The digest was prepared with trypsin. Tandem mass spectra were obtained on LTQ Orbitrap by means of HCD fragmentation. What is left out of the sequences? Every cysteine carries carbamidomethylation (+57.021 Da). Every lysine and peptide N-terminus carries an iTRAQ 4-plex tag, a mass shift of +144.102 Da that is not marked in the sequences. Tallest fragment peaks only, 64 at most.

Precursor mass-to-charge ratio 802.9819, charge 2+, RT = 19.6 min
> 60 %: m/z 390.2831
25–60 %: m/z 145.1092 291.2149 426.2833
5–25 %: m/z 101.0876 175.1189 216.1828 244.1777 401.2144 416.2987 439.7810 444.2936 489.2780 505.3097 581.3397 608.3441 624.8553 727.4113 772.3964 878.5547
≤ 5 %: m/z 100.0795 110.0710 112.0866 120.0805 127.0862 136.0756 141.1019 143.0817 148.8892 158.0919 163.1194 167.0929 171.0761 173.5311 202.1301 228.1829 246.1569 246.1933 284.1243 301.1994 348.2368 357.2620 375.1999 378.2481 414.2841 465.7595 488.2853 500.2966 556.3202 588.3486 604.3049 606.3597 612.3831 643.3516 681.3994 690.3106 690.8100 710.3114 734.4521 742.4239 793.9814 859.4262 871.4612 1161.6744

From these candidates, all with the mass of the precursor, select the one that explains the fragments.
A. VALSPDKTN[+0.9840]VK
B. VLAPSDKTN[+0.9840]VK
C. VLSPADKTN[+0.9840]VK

Option C: VLSPADKTN[+0.9840]VK. b and y ions with a match: 11 for A, 13 for B and 16 for C.

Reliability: 99%
What each peak is:
mz,ion
145.1092,cleaved tag
216.1828,a1
244.1777,b1
284.1243,internal PAD
291.2149,y1
357.2620,b2
390.2831,y2
416.2987,a3
426.2833,b3-H2O
439.7810,y5²⁺
444.2936,b3
488.2853,y3-NH3
489.2780,internal DKT
505.3097,y3
556.3202,internal PADK
581.3397,y8²⁺
588.3486,y4-H2O
604.3049,internal DKTN[+0.9840]
606.3597,y4
608.3441,b9²⁺
612.3831,b5
624.8553,y9²⁺
681.3994,y10²⁺
727.4113,b6
772.3964,internal PADKTN[+0.9840]
793.9814,precursor-H2O²⁺
878.5547,y5
1161.6744,y8